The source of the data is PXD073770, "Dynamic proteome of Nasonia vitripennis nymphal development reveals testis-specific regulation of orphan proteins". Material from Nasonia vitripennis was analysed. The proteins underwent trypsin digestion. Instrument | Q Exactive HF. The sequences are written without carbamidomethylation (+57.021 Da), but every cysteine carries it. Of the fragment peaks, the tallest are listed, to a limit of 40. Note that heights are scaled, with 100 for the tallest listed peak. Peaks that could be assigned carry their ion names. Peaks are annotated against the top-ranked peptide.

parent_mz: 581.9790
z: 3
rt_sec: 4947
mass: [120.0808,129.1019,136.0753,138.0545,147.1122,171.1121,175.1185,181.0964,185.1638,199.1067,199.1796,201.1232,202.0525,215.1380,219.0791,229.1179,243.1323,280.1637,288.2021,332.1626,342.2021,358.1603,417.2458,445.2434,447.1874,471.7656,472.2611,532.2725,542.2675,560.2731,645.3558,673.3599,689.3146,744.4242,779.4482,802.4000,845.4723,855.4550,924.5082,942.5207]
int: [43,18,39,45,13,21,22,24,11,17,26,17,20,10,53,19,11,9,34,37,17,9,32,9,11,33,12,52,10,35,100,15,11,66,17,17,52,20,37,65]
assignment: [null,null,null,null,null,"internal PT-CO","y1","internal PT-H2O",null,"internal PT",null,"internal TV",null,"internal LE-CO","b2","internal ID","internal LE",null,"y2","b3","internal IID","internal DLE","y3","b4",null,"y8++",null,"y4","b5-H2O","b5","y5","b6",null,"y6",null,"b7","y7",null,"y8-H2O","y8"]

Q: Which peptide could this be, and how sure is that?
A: AM(ox)IIDLEPTVIDEIR
Chance of being right: 99%

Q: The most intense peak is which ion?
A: Identity of m/z 645.3558: y5 - the last 5 residues (IDEIR), charge 1+.

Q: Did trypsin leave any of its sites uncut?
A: Missed sites: 0.